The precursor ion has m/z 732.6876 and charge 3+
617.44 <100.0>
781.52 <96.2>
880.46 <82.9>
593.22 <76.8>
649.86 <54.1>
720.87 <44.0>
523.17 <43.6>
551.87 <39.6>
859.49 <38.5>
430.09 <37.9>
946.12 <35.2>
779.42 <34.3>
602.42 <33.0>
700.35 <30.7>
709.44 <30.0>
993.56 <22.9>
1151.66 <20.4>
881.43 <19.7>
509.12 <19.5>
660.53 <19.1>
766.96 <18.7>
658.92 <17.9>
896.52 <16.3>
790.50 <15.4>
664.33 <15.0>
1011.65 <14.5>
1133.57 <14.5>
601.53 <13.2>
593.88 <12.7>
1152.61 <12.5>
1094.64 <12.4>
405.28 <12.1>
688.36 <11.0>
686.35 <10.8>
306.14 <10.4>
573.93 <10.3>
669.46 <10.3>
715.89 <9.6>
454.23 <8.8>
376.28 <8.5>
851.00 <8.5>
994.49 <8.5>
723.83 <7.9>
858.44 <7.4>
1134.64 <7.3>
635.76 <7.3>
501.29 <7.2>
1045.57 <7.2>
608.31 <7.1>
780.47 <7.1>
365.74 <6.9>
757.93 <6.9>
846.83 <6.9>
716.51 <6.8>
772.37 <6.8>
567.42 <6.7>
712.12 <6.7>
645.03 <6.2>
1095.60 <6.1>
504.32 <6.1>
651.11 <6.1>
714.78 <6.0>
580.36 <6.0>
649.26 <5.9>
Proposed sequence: [+229.1629]-SHFEQ[+0.9840]WGTLTDC[+57.0215]VVMR (98%)
Chemical formula: C93[13C]4H147N24[15N]O29S2
Monoisotopic mass: 2195.0343 Da
Precursor error: +3.1 ppm
Explained intensity: 55%
Measured neutral mass: 2195.041 Da
Stretches of unproven order: S1-H2
Fragment annotation: 306.14 = y2; 405.28 = y3; 504.32 = y4; 664.33 = y5; 779.42 = y6; 880.46 = y7; 993.56 = y8; 1094.64 = y9; 1151.66 = y10; 669.46 = y11(2+); 454.23 = b2; 601.53 = b3; 365.74 = b4(2+); 859.49 = b5; 1045.57 = b6; 523.17 = b6(2+); 551.87 = b7(2+); 602.42 = b8(2+); 658.92 = b9(2+); 709.44 = b10(2+); 766.96 = b11(2+); 846.83 = b12(2+); 896.52 = b13(2+); 946.12 = b14(2+); 1011.65 = b15(2+); 1133.57 = y10-18; 567.42 = y10-18(2+); 660.53 = y11-18(2+); 649.86 = b9-18(2+); 757.93 = b11-18(2+); 780.47 = y6 13C; 881.43 = y7 13C; 994.49 = y8 13C; 1095.60 = y9 13C; 1134.64 = y10-18 13C; 1152.61 = y10 13C

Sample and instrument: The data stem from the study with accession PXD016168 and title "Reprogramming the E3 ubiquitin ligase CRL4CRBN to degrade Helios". Organism(s): Homo sapiens. Proteins were cut into peptides with trypsin. MS instrument: Orbitrap Fusion Lumos | fragmentation: CID. Fragment masses are of low resolution, good to about 0.5 m/z.